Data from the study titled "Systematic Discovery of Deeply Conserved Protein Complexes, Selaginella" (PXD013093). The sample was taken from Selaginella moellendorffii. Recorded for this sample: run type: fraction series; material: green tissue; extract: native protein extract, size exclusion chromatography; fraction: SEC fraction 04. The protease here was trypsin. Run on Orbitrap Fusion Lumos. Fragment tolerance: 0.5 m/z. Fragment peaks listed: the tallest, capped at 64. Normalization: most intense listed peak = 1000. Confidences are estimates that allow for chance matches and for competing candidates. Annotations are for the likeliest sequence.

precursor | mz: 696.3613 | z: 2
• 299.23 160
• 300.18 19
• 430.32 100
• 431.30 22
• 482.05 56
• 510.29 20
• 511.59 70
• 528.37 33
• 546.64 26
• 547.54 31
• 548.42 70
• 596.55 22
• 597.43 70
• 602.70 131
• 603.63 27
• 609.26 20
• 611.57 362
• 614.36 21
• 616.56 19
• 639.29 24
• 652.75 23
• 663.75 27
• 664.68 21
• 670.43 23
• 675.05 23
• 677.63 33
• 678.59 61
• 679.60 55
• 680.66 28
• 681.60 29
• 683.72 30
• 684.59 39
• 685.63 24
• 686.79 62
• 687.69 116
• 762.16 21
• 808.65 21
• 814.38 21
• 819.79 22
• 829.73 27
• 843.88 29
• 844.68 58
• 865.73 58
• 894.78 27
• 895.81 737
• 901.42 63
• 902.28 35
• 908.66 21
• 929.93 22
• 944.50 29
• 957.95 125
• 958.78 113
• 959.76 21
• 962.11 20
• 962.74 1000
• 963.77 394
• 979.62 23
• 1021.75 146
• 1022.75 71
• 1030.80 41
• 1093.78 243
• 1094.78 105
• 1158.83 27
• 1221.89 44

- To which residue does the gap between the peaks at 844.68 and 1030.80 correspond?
  Difference 186.12, in line with tryptophan (W) (residue mass 186.08).

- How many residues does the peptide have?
  Residues: 13.

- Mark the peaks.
  548.42 y5
808.65 y7 +LF
865.73 y8 +G
962.74 y9 +P
1093.78 y10 +M
1221.89 y11 +Q
611.57 y11^2
299.23 b3 +AVQ
430.32 b4 +M
844.68 b8
1030.80 b9 +W
1158.83 b11 +GA
677.63 y6-H2O
678.59 y6-NH3
602.70 y11-H2O^2
687.69 precursor-H2O^2
431.30 b4+i
963.77 y9+i
1094.78 y10+i

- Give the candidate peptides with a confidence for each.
  1. AVQMPGLFWGASK	near certain, 99%